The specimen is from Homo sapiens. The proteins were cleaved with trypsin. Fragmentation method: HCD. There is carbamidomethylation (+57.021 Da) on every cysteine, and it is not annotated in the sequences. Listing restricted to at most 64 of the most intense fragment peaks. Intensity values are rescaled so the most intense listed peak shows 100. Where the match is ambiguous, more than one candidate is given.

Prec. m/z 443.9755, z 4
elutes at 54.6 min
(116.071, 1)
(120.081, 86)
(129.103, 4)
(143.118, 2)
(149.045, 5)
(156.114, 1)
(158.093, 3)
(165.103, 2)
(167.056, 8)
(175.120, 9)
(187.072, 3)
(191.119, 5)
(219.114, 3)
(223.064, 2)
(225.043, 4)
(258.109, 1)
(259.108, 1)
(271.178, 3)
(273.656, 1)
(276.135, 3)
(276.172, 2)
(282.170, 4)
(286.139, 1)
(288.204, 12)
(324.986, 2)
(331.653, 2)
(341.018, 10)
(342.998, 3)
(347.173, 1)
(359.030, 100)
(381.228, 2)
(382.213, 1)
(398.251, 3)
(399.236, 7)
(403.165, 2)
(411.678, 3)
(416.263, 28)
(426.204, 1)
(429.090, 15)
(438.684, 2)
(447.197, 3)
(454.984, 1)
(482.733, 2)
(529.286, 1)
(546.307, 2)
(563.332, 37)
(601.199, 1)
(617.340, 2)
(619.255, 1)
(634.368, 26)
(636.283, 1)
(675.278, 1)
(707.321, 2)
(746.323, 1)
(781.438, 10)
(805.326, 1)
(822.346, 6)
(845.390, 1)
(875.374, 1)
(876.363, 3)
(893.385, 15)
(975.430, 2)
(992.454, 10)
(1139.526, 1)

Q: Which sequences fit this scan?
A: FKDMNADAVFAFQLR [95%]

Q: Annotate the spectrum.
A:
mz,ion
175.120,y1
288.204,y2
416.263,y3
563.332,y4
282.170,y4^2
634.368,y5
781.438,y6
276.172,b2
636.283,b5
707.321,b6
822.346,b7
411.678,b7^2
893.385,b8
447.197,b8^2
992.454,b9
1139.526,b10
158.093,y1-NH3
271.178,y2-NH3
398.251,y3-H2O
399.236,y3-NH3
546.307,y4-NH3
273.656,y4-NH3^2
617.340,y5-NH3
619.255,b5-NH3
805.326,b7-NH3
403.165,b7-NH3^2
875.374,b8-H2O
876.363,b8-NH3
438.684,b8-NH3^2
975.430,b9-NH3
187.072,int(AD)
191.119,int(FA-CO)
219.114,int(FA)
258.109,int(ADA)
276.135,int(FQ)
286.139,int(DAV)
347.173,int(AFQ)
120.081,imm(F)

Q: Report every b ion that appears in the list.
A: b2, b5, b6, b7, b8, b9 and b10.